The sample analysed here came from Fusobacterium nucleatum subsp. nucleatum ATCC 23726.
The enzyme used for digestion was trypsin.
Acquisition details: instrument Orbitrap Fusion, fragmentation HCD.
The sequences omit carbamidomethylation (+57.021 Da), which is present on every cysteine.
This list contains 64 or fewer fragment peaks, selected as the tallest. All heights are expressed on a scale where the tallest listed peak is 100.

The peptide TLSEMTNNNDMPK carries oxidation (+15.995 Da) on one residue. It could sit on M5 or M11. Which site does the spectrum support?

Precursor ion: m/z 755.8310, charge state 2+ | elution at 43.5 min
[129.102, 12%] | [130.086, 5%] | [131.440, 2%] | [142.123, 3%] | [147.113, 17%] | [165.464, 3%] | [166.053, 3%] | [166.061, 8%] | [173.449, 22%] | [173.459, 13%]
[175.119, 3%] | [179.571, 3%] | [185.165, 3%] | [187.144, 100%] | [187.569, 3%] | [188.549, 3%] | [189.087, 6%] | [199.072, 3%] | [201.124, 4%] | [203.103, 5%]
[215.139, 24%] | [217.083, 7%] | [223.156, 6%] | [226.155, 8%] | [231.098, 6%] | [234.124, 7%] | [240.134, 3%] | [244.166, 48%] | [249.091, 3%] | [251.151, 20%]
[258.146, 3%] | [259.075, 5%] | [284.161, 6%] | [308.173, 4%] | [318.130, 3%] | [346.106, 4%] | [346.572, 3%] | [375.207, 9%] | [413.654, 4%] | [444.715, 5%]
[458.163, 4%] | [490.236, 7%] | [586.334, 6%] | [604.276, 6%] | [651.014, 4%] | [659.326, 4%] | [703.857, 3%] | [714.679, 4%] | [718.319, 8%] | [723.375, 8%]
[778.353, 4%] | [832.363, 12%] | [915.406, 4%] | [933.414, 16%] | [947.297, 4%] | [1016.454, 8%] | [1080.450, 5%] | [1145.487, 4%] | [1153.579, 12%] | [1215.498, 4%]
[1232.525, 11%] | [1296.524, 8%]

The site is M5, and the peptide is written TLSEM(ox)TNNNDMPK. Placement on M5 fits y3 at 375.207, y7 at 832.363 and y8 at 933.414; placement on M11 does not.

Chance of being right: 99%
Assignments: 147.113 (y1) | 244.166 (y2) | 375.207 (y3) | 490.236 (y4) | 604.276 (y5) | 718.319 (y6) | 832.363 (y7) | 933.414 (y8) | 1080.450 (y9) | 1296.524 (y11) | 215.139 (b2) | 129.102 (y1-H2O) | 130.086 (y1-NH3) | 226.155 (y2-H2O) | 915.406 (y8-H2O) | 1016.454 (y9-CH4SO) | 1145.487 (y10-CH4SO) | 1232.525 (y11-CH4SO) | 284.161 (b3-H2O) | 187.144 (a2) | 189.087 (int(SE-CO)) | 199.072 (int(SE-H2O)) | 201.124 (int(LS)) | 217.083 (int(SE)) | 249.091 (int(M(ox)T)) | 458.163 (int(NNND))